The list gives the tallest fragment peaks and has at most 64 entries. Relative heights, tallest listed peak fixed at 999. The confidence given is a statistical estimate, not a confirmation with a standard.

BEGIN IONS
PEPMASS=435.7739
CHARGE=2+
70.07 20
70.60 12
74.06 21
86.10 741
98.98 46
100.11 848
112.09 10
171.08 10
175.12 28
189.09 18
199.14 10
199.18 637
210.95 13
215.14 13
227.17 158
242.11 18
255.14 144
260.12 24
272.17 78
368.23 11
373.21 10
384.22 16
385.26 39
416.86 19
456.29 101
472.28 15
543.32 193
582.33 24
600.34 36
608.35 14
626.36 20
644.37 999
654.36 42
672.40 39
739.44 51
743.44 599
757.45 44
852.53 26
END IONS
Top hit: LITSALPR
Match probability: 99%
Modifications: none
Chemical formula: C39H71N11O11
Precursor error: -0.2 ppm
Matched intensity: 66%
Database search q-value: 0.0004
Protein match: Large ribosomal subunit protein uL5 (rplE, A5FMY8)
Location: 106-113
Organism: Flavobacterium johnsoniae
Neutral mass: 869.533 Da
Peaks accounted for: 70.07 immonium P; 74.06 immonium T; 86.10 immonium L/I; 112.09 immonium R-NH3; 171.08 internal-TS-H2O; 175.12 y1; 189.09 internal-TS; 199.18 a2; 215.14 internal-IT; 227.17 b2; 242.11 internal-TSA-H2O; 255.14 y2-NH3; 260.12 internal-TSA; 272.17 y2; 368.23 y3-NH3; 373.21 internal-ITSA; 385.26 y3; 456.29 y4; 543.32 y5; 626.36 y6-H2O; 644.37 y6; 739.44 y7-H2O; 757.45 y7

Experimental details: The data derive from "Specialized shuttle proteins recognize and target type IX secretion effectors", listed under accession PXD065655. Sample from Flavobacterium johnsoniae. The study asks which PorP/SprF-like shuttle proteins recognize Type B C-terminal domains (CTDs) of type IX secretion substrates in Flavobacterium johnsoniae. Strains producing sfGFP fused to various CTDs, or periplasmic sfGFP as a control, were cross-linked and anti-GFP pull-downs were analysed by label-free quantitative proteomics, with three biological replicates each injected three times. The sample: strain: CJ1827 (streptomycin-resistant derivative of ATCC 17061); material: cell lysate; medium: Casitone Yeast Extract (CYE); extract: anti-GFP co-immunoprecipitation after DSSO cross-linking. Proteins were cut into peptides with trypsin. Analysis was carried out on Q Exactive Plus. The software merged each recognised isotope cluster into one peak at charge 1.